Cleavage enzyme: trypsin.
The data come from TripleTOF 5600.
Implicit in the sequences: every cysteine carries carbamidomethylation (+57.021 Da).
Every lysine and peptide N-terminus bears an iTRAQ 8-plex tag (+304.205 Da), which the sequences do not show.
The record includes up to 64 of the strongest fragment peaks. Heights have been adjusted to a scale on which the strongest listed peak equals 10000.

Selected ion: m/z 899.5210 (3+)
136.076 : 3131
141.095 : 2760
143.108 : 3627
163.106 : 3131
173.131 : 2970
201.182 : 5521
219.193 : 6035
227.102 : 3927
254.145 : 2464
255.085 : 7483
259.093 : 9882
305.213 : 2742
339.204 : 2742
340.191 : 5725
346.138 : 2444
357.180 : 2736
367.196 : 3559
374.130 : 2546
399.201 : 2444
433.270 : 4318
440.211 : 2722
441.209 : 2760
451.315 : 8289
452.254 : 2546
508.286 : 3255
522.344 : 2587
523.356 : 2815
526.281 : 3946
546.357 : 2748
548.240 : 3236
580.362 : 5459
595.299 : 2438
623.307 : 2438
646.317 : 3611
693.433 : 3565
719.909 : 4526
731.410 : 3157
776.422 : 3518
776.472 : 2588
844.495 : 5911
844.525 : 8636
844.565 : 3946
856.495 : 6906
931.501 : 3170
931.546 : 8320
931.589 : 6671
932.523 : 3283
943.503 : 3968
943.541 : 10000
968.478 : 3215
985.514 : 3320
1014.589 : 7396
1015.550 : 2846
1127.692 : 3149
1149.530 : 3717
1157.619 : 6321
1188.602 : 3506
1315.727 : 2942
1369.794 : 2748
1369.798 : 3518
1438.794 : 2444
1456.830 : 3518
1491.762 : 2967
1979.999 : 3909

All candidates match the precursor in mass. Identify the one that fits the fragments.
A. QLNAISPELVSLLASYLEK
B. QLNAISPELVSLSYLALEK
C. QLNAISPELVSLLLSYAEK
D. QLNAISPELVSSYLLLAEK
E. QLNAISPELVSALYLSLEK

Selected: A, QLNAISPELVSLLASYLEK.

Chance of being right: 0.99
What each peak is: 136.076: immonium Y, 305.213: intact tag, 433.270: b1, 451.315: y1, 546.357: b2, 580.362: y2, 693.433: y3, 844.525: b5, 856.495: y4, 931.546: b6, 943.541: y5, 1014.589: y6, 1369.798: b10, 1438.794: b11-H2O, 1456.830: b11